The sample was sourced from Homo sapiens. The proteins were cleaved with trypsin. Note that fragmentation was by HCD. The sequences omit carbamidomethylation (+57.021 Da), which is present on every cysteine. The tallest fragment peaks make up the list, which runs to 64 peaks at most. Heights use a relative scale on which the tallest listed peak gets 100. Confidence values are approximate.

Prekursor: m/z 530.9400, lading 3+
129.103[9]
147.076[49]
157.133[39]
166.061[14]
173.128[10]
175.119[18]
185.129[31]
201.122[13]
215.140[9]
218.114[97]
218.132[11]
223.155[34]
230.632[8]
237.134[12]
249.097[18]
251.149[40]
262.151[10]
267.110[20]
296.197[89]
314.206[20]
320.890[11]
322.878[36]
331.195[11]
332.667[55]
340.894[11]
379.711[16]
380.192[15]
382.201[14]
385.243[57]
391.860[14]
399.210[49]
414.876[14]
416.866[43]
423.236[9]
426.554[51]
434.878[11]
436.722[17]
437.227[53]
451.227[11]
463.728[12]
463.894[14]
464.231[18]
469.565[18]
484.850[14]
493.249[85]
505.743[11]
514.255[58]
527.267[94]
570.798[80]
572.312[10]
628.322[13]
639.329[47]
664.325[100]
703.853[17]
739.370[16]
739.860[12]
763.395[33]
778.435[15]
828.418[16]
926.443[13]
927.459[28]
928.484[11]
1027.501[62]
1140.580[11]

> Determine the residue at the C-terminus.
Arginine, R.

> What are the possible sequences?
1. LAQ(deam)HITYVHQHSR, secure

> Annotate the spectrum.
157.133 a2
175.119 y1
185.129 b2
215.140 internal IT
223.155 internal HI-CO
237.134 internal VH
251.149 internal HI
262.151 y2
267.110 internal Q(deam)H
332.667 y5++
380.192 internal Q(deam)HI
382.201 y6++
399.210 y3
423.236 a4
426.554 y10+++
451.227 b4
463.728 y7++
469.565 y11+++
493.249 y12+++
505.743 y8-NH3++
514.255 y8++
527.267 y4
570.798 y9++
639.329 y10++
664.325 y5
703.853 y11++
739.370 y12++
763.395 y6
828.418 b7
926.443 y7
1027.501 y8
1140.580 y9